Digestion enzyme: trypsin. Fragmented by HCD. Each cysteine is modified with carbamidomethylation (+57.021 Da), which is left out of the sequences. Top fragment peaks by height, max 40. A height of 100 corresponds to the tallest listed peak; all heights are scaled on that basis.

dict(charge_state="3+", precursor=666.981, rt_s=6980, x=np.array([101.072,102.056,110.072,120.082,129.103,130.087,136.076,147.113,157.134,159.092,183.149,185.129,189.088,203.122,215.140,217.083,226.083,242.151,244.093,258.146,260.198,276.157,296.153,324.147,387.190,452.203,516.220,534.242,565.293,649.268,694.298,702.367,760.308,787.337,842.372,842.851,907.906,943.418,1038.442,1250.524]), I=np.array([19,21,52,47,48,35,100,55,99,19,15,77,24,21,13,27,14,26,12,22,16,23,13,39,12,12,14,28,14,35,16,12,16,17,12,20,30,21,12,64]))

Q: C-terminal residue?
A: K (lysine).

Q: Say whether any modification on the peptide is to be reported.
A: Yes, this peptide has deamidation on N12.

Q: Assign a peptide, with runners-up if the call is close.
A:
1) LALQWHPDNFQN[Deamidated]EEEK (near certain)

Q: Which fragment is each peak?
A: {"immonium Q": 101.072, "immonium E": 102.056, "immonium H": 110.072, "immonium F": 120.082, "y1-H2O": 129.103, "y1-NH3": 130.087, "y1": 147.113, "a2": 157.134, "immonium W": 159.092, "b2": 185.129, "internal LQ": 242.151, "internal QN[Deamidated]": 244.093, "y2-H2O": 258.146, "y2": 276.157, "internal WH-CO": 296.153, "internal WH": 324.147, "y3-H2O": 387.190, "internal QWH": 452.203, "y4": 534.242, "internal LQWH": 565.293, "y5": 649.268, "y11^2": 694.298, "y6-NH3": 760.308, "y12^2": 787.337, "y13-NH3^2": 842.851, "y14^2": 907.906, "y15^2": 943.418, "y8": 1038.442, "y10": 1250.524}

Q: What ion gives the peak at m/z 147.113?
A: The annotation at m/z 147.113 is y1, which stands for the last residue (K), charge 1+.